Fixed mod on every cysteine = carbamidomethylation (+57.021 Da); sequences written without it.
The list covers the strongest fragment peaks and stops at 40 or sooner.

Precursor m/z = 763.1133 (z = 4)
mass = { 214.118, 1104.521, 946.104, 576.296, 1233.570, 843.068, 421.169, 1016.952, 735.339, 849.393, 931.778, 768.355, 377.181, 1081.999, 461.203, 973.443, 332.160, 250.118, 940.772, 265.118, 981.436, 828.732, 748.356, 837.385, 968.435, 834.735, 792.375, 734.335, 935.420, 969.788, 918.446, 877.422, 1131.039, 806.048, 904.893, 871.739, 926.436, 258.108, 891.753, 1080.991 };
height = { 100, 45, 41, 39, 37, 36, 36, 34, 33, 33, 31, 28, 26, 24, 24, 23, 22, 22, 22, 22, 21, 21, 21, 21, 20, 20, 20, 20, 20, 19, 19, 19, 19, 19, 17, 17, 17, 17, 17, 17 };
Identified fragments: {"421.169": "int(YEQ)", "576.296": "y5", "734.335": "y13^2", "792.375": "b20^3", "877.422": "y23^3", "918.446": "y8", "931.778": "y24^3", "935.420": "b24^3", "968.435": "b25^3", "969.788": "y25^3", "973.443": "b16^2", "981.436": "y17^2", "1016.952": "y18^2", "1080.991": "y19^2", "1104.521": "y10", "1233.570": "y11"}
Peptide call: (carb)-VNYEQIVKAHQDNPHEGEDQVSDQVK, 80%; alternatively VNYEQIVK(carb)AHQDNPHEGEDQVSDQVK, 20%
Protein's organism: Homo sapiens
Neutral mass: 3048.424 Da

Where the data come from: This sample is of Homo sapiens origin. Experimental condition: strain: LoVo. Proteins were digested with trypsin. Fragmentation used: HCD.